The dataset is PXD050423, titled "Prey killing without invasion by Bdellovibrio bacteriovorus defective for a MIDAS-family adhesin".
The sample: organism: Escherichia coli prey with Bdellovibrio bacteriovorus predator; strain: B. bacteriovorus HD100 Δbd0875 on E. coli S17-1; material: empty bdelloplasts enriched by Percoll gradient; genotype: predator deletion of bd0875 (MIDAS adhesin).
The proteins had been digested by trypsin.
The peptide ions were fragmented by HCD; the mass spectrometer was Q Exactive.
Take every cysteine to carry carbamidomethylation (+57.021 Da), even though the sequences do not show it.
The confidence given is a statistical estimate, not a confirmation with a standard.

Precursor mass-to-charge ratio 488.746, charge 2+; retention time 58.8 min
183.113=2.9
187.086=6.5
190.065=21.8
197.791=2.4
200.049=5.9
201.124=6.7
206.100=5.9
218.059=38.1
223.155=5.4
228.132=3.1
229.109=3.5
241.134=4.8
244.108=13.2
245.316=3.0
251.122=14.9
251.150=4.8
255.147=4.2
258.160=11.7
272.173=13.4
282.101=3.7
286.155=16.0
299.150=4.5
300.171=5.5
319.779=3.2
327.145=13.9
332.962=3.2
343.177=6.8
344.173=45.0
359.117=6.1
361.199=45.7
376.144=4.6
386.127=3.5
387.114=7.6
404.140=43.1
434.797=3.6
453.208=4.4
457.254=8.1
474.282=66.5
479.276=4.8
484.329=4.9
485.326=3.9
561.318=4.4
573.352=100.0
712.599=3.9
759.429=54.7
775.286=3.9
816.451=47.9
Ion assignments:
m/z 573.352: y4
m/z 474.282: y3
m/z 759.429: y5
m/z 816.451: y6
m/z 361.199: y2
m/z 344.173: y2-NH3
m/z 404.140: b3
m/z 218.059: b2
m/z 190.065: a2
m/z 286.155: internal WV
m/z 244.108: internal GW
m/z 258.160: internal WV-CO
m/z 457.254: y3-NH3
m/z 343.177: internal GWV
m/z 200.049: b2-H2O
m/z 300.171: internal IW
m/z 376.144: a3
m/z 386.127: b3-H2O
Matches:
1) CGWVIWR, 99%
PTMs: only the fixed ones
Chemical formula: C46H65N13O9S
Observed mass: 975.477 Da
Residues whose order the peaks leave open: W6-R7